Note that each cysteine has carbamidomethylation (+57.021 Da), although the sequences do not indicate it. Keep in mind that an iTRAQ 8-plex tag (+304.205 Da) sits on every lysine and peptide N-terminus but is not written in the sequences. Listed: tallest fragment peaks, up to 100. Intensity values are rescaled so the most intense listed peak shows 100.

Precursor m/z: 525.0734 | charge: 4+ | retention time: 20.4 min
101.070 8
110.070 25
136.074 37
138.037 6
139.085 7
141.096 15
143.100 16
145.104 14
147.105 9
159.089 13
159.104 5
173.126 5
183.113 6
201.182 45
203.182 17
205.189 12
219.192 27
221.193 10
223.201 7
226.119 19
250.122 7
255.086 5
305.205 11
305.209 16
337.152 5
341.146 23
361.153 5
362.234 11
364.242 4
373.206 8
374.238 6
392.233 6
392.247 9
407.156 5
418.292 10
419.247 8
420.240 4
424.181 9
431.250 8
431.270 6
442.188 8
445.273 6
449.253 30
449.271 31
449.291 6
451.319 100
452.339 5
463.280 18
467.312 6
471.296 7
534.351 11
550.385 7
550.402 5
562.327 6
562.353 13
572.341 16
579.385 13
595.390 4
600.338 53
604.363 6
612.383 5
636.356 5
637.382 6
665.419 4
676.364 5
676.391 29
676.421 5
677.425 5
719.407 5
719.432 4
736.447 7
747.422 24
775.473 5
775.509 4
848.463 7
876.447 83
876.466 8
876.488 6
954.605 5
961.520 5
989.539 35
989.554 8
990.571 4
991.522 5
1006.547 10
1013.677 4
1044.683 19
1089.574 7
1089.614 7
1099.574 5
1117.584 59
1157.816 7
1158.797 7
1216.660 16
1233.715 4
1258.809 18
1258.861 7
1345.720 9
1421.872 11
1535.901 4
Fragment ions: 451.319 is y1 | 775.509 is y5 | 1044.683 is y7 | 579.385 is y8^2+ | 1258.809 is y9 | 1421.872 is y10 | 1535.901 is y11 | 392.247 is b1 | 449.271 is b2 | 562.353 is b3 | 676.391 is b4 | 431.250 is b2-H2O | 534.351 is a3 | 136.074 is imm(Y)
Likeliest peptide: SGINYTIIRPGGLK
Confidence: confident
Not ruled out: none
Formula: C81[13C]14H161N25[15N]2O25
Intensity explained: 24%
Backbone bonds with an ion: 9 of 13
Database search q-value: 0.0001
Measured neutral mass: 2096.264 Da
Order taken from the database: I8-R9, P10-L13
Probable second peptide in the scan: GTHFEIQVQPQDTVADVK (5+), giving 463.280 is b2 | 550.385 is y2 | 600.338 is b3 | 736.447 is y4 | 876.447 is b5 | 989.539 is b6 | 1216.660 is b8

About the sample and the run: Organism of origin: Arachis hypogaea. Experimental condition: run type: fraction series; material: shell; extract: high-pH reversed-phase peptide fraction; itraq channels: mixed treatment conditions. Digest: trypsin. Source instrument: TripleTOF 5600.